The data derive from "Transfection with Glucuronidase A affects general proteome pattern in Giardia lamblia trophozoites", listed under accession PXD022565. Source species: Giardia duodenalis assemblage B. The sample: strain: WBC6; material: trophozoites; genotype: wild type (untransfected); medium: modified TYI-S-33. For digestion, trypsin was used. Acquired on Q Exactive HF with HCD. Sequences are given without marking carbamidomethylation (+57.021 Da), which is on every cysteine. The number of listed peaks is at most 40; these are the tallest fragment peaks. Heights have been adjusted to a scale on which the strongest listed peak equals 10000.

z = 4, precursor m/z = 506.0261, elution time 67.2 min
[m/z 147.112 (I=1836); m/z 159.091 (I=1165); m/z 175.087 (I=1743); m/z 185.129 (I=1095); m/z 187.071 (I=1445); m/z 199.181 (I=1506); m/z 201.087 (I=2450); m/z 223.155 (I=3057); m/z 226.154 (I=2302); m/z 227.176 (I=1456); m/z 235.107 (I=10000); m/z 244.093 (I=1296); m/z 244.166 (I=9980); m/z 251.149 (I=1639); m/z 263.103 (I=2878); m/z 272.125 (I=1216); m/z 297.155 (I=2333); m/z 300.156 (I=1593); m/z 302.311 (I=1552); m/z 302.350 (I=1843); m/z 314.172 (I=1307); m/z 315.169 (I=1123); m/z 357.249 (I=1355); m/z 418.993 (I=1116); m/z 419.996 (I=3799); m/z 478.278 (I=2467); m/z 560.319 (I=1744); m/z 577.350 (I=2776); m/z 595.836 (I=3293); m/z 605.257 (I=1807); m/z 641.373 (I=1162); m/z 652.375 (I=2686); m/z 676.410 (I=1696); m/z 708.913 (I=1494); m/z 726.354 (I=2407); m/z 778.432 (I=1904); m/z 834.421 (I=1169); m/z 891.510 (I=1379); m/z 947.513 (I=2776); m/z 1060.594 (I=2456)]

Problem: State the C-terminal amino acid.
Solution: Lysine, K.

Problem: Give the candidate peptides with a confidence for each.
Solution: DFADGVLLAEVIHHFLPK
Certainty: near certain, 99%
Alternatives: nothing close

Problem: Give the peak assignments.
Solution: 147.112 [y(1)] | 185.129 [internal LA] | 187.071 [internal AD] | 199.181 [internal LL-CO] | 201.087 [internal AE] | 223.155 [internal IH-CO] | 226.154 [y(2)-H2O] | 227.176 [internal LL] | 235.107 [a(2)] | 244.093 [internal ADG] | 244.166 [y(2)] | 251.149 [internal IH] | 263.103 [b(2)] | 272.125 [internal DGV] | 300.156 [internal AEV] | 314.172 [internal LAE] | 357.249 [y(3)] | 560.319 [y(9)++] | 595.836 [y(10)++] | 605.257 [b(6)] | 641.373 [y(5)] | 652.375 [y(11)++] | 708.913 [y(12)++] | 778.432 [y(6)] | 891.510 [y(7)]

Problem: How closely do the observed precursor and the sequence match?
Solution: Error in ppm: -1.4 (calculated m/z 506.0268).

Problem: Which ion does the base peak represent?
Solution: The ion at m/z 235.107 is a(2), corresponding to the first 2 residues (DF), charge 1+, minus CO.

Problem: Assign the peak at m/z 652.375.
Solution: The signal at m/z 652.375 is annotated y(11)++: the last 11 residues (LAEVIHHFLPK), charge 2+.

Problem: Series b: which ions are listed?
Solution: b2 and b6.